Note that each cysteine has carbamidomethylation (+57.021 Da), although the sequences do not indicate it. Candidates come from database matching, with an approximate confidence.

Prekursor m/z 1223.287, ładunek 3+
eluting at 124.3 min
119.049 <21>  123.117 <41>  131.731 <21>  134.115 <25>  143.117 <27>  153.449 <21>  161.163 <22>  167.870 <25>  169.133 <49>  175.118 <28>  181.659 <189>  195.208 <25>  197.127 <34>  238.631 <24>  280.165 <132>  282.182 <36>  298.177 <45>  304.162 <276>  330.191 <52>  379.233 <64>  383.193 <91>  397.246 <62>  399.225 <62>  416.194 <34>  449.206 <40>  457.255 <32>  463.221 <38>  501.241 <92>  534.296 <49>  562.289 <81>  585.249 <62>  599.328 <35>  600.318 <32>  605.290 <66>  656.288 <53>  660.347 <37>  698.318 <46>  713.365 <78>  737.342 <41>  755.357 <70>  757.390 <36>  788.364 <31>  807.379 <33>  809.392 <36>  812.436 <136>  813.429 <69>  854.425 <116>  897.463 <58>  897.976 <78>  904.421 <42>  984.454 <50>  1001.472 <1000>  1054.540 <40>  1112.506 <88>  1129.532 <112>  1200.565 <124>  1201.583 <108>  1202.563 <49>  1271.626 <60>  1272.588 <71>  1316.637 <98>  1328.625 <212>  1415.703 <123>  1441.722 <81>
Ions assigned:
  175.118 y1 +R
  304.162 y2 +E
  605.290 y5 +SVD
  904.421 y8 +PAM
  1001.472 y9 +P
  501.241 y9²⁺
  1129.532 y10 +Q
  1200.565 y11 +A
  1328.625 y13 +GA
  1441.722 y14 +L
  399.225 b4
  562.289 b5 +Y
  1316.637 b13
  1415.703 b14 +V
  984.454 y9-NH3
  1112.506 y10-NH3
  854.425 y17-H2O²⁺
  143.117 a2
  534.296 a5
  169.133 VP-CO internal
  197.127 VP internal
  280.165 PVT-H2O internal
  298.177 PVT internal
  383.193 PLGD internal
  397.246 VPVT internal
  416.194 VMAN internal
  585.249 PLGDSD internal
Candidates:
  AVLDYPLGDSDAVVPVTVMANVLGAAQPPAMSVDER	fairly confident, 90%
Theoretical neutral mass: 3666.8273 Da | From protein: N5-carboxyaminoimidazole ribonucleotide synthase (purK, P9WHL9) | Location: 308-343 | Protein's organism: Mycobacterium tuberculosis

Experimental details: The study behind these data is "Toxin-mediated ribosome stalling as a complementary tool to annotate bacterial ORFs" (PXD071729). Origin (species): Mycobacterium tuberculosis H37Rv. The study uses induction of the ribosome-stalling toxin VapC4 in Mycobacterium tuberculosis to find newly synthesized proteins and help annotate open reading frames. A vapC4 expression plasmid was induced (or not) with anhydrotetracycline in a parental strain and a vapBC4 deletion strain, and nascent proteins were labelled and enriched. Peptides were produced with trypsin as the protease. Acquisition was done on Orbitrap Eclipse.